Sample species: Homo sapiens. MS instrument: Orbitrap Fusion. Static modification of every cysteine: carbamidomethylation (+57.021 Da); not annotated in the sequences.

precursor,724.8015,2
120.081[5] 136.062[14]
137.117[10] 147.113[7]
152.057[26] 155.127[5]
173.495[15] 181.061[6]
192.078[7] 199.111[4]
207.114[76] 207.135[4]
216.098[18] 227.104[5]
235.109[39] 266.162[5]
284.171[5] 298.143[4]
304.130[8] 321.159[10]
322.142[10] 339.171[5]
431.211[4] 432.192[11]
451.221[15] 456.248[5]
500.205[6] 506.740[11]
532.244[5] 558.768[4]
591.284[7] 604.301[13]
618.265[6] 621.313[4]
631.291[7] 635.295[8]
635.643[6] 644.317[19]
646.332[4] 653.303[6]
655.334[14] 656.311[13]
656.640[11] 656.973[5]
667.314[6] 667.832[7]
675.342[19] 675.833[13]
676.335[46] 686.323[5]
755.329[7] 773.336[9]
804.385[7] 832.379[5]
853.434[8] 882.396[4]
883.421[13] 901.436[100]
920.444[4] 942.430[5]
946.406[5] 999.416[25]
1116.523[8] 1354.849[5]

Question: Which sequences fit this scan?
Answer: SFSQPEAGGS(ph)HHK
P(correct): 99%

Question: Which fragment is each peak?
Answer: 120.081: imm F, 147.113: y1, 199.111: internal PE-CO, 207.114: a2, 216.098: internal SQ, 227.104: internal PE, 235.109: b2, 266.162: y2-H2O, 284.171: y2, 298.143: internal PEA, 304.130: b3-H2O, 322.142: b3, 432.192: b4-H2O, 451.221: y9-H3PO4++, 500.205: y9++, 558.768: y11-H3PO4++, 604.301: y6-H3PO4, 675.342: y7-H3PO4, 675.833: prec-H3PO4++, 773.336: y7, 804.385: y8-H3PO4, 901.436: y9-H3PO4, 999.416: y9, 1116.523: y11-H3PO4

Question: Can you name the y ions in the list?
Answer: y1, y2, y7 and y9.

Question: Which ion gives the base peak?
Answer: At m/z 901.436: y9-H3PO4, corresponding to the last 9 residues (PEAGGSHHK), charge 1+ after loss of phosphoric acid.

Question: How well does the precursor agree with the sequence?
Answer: theoretical_mz=724.8014; error=+0.2 ppm.

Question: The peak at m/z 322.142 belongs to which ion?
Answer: The peak at m/z 322.142 is b3: the first 3 residues (SFS), charge 1+.